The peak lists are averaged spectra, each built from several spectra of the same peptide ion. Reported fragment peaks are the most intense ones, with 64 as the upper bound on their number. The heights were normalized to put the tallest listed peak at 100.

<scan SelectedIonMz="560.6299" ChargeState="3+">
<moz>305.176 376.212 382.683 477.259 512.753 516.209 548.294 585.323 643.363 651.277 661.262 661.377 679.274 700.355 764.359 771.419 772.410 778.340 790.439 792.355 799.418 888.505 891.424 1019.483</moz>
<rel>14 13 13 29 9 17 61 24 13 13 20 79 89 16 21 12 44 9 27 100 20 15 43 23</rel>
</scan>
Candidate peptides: {"GYHGTYIVQLATATGK": "99%"}
Bonds covered: 9 of 15 | Order not fixed by the main ion series: G1-T5, T14-K16
Interpreted peaks: 305.176 = y3 +TGK, 376.212 = y4 +A, 477.259 = y5 +T, 548.294 = y6 +A, 661.377 = y7 +L, 888.505 = y9 +VQ, 516.209 = b5, 679.274 = b6 +Y, 792.355 = b7 +I, 891.424 = b8 +V, 1019.483 = b9 +Q, 643.363 = y7-H2O, 771.419 = y8-H2O, 772.410 = y8-NH3, 661.262 = b6-H2O, 651.277 = a6, 764.359 = a7

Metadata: Sample: Zea mays. Fragmentation: CID.